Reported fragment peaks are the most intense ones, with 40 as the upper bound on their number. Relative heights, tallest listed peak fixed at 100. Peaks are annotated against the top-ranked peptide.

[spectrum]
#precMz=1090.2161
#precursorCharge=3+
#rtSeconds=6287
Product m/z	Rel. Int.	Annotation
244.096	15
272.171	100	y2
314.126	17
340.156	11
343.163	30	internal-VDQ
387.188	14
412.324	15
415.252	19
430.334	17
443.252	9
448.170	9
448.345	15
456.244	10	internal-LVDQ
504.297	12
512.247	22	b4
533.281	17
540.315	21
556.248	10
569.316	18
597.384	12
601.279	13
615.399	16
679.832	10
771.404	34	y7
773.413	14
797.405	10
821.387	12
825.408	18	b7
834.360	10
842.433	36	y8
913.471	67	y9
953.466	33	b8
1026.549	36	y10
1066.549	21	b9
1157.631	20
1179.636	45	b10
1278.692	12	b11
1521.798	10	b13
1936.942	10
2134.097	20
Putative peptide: EREPELAQLLVDQIYENAMIAAGLVDDPR - 0.90
Mods: none | Elemental formula: C142H230N38O48S | Monoisotopic mass: 3267.6445 Da | Mass error: -5.5 ppm | Species: Rattus norvegicus | Neutral mass: 3267.626 Da | Residues whose order the peaks leave open: E1-P4, E5-A7, D12-Q13, I14-M19, G23-D27, P28-R29

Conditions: Origin (species): Rattus norvegicus. Experimental condition: strain: Sprague-Dawley; material: liver tissue. Proteins were cut into peptides with trypsin. Acquisition was done on impact II.